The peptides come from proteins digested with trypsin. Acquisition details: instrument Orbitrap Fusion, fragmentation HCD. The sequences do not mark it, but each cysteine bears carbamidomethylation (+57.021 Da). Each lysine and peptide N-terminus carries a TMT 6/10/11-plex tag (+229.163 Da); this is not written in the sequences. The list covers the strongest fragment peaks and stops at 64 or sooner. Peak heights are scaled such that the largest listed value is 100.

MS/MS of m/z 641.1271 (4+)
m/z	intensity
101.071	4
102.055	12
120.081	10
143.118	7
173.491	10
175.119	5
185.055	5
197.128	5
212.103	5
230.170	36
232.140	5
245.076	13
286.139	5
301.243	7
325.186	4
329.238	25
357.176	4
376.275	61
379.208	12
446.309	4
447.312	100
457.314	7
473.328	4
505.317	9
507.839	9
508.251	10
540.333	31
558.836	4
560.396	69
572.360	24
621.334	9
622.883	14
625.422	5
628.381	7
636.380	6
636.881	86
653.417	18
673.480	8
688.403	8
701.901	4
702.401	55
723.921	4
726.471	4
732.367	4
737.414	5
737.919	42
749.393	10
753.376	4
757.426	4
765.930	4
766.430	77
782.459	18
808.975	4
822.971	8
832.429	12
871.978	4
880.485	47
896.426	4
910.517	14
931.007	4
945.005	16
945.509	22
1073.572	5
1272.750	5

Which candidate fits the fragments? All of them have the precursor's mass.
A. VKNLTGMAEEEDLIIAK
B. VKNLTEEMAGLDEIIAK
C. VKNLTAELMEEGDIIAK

B, sequence VKNLTEEMAGLDEIIAK. Matched b and y fragment ions: 10 for A, 16 for B and 8 for C.

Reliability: 99%
Ion assignments: {"376.275": "y1", "447.312": "y2", "560.396": "y3", "673.480": "y4", "329.238": "b1", "457.314": "b4 2+", "507.839": "b5 2+", "572.360": "b6 2+", "1272.750": "b7", "636.881": "b7 2+", "702.401": "b8 2+", "737.919": "b9 2+", "766.430": "b10 2+", "822.971": "b11 2+", "880.485": "b12 2+", "945.005": "b13 2+", "757.426": "b10-H2O 2+", "871.978": "b12-NH3 2+", "301.243": "a1", "245.076": "internal-DE", "286.139": "internal-GLD", "357.176": "internal-AGLD", "102.055": "imm(E)", "230.170": "cleaved tag", "945.509": "b13 2+ M+1"}
Probably co-isolated: VPNLEQLM(ox)QLEFGR, charge 3, m/z 640.35; its peaks: y1 175.119, y2 232.140, y3 379.208, y4 508.251, b3 540.333, y5 621.334, b4 653.417, y6 749.393, b5 782.459, y7 896.426, b6 910.517